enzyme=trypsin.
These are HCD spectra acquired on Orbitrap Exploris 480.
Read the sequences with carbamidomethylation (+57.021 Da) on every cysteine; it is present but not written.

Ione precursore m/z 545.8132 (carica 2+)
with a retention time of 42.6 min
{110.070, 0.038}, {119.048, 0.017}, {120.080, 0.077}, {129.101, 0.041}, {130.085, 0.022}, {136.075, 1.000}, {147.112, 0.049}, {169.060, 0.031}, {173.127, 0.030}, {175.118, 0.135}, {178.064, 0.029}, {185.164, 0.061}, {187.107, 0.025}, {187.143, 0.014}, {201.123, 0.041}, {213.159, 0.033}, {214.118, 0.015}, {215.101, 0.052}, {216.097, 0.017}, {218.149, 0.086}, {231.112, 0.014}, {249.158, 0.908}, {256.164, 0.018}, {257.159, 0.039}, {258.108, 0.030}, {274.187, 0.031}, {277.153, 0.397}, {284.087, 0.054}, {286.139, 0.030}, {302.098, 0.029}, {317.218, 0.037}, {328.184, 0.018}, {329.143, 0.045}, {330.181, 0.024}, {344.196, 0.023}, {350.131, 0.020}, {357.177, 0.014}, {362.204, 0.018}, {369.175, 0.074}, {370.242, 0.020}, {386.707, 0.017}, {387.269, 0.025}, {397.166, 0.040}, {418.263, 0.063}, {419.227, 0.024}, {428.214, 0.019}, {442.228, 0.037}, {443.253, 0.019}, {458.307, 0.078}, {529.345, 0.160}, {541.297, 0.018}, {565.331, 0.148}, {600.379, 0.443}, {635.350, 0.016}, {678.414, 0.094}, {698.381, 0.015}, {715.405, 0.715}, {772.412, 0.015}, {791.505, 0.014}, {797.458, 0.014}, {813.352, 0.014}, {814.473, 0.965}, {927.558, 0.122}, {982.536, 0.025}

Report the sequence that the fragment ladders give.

A neutral mass of 1089.612 Da follows from the precursor at m/z 545.8132 with charge 2+.

y ions read from the C-terminal end; the starting point is water plus a proton (19.018):
y1 175.118: +156.100 = R
y2 274.187: +99.069 = V
y3 387.269: +113.082 = L/I
y4 458.307: +71.038 = A
y5 529.345: +71.038 = A
y6 600.379: +71.034 = A
y7 715.405: +115.026 = D
y8 814.473: +99.068 = V
y9 927.558: +113.085 = L/I
Subtract the last y ion from the whole peptide (MH+): 163.06 = Y

The spectrum matches YLVDAAALVR, whose calculated mass is 1089.618 Da. The steps do not tell L from I, so the letters chosen there are not shown by the ladders.

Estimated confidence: near certain
Annotation: immonium Y 136.075, y8 814.473, a2 249.158, y7 715.405, y6 600.379, b2 277.153, y5 529.345, y1 175.118, y9 927.558, y4 458.307, internal LV-CO 185.164, internal VD 215.101, internal DAAA 329.143, y2-NH3 257.159, internal LV 213.159, y2 274.187, internal DAA 258.108, internal VDA 286.139, internal VD-CO 187.107, y3 387.269, y3-NH3 370.242, internal AAL 256.164, internal LVD 328.184, internal AAA 214.118, y7-NH3 698.381, internal VDAA 357.177